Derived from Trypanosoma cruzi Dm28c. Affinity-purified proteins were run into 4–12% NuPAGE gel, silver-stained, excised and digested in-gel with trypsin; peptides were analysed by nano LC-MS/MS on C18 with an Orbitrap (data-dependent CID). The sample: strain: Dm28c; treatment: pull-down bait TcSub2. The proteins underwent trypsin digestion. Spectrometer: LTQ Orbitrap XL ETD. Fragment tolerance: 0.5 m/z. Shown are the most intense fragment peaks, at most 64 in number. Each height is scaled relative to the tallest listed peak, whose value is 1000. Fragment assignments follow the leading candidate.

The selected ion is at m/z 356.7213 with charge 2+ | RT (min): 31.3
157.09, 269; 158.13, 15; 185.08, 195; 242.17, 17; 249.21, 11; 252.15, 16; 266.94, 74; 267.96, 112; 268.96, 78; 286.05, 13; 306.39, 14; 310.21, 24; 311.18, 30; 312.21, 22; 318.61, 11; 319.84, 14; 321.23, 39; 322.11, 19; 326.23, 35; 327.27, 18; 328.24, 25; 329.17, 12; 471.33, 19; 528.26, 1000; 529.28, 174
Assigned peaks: y5+ 528.26; a2+ 157.09; b2+ 185.08; y5+ isotope 529.28; y6++ 321.23
Peptide matches:
1. AIGLNPK | high, 85%
Molecular formula: C32H57N9O9 | Monoisotopic mass: 711.4279 Da | Backbone bonds with an ion: 2 of 6 | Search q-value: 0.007 | Observed mass: 711.428 Da